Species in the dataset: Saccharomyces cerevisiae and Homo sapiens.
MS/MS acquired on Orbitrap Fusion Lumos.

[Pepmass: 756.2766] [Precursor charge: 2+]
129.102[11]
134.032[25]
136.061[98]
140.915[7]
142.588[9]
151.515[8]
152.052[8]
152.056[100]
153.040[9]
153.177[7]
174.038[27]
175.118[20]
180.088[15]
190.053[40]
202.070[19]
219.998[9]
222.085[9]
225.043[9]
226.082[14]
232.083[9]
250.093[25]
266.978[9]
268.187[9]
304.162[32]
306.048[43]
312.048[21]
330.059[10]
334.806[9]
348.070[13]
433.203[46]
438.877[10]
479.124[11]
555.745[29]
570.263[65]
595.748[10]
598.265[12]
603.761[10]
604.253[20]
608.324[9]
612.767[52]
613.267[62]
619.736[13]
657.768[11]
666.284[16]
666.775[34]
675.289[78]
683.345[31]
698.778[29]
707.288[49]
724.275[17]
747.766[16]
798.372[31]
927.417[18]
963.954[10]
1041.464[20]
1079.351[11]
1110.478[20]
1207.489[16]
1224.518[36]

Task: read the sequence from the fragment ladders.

The precursor sits at m/z 756.2766 with charge 2+, so the neutral mass is 1510.539 Da.

Here is the y series, read from the C-terminus and starting from water plus a proton (19.018):
y1 175.118: +156.100 = R
y2 304.162: +129.044 = E
y3 433.203: +129.041 = E
y4 570.263: +137.060 = H
y5 683.345: +113.082 = L/I
y6 798.372: +115.027 = D
y7 927.417: +129.045 = E
y8 1041.464: +114.047 = N
Final y -> MH+: 470.08 = unidentified residues

b ladder from the N-terminus, baseline proton = 1.007:
b1 190.053: +189.046 = M(+15.99) with the terminal +42.01
b? 1079.351: +889.298 = unidentified residues
Step from the final b ion to the whole peptide (MH+ - H2O): 414.18 = unidentified residues

The complement of y 1041.464 lies 281.04 from b 190.053: unidentified residues

The steps fix (+42.01)-M(+15.99){281.04}NEDLHEER, where a mass stands for residues that they leave open. L stands for leucine or isoleucine, which have the same mass.

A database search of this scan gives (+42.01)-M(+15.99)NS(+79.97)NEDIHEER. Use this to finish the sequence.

281.04 Da is NS(+79.97), whose residues add up to 281.041.
The peptide's calculated mass is 1510.540 Da.

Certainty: 99%
Fragment assignments: y1 at 175.118; y2 at 304.162; y3 at 433.203; y4 at 570.263; y5 at 683.345; y6 at 798.372; y7 at 927.417; y8 at 1041.464; b1 at 190.053; b8 at 1079.351; y9-H3PO4 at 1110.478; y9-H3PO4²⁺ at 555.745; y10-H3PO4 at 1224.518; y10-H3PO4²⁺ at 612.767; parent-H3PO4²⁺ at 707.288; parent-CH4SO²⁺ at 724.275; parent-NH3²⁺ at 747.766; y10-H3PO4²⁺+i at 613.267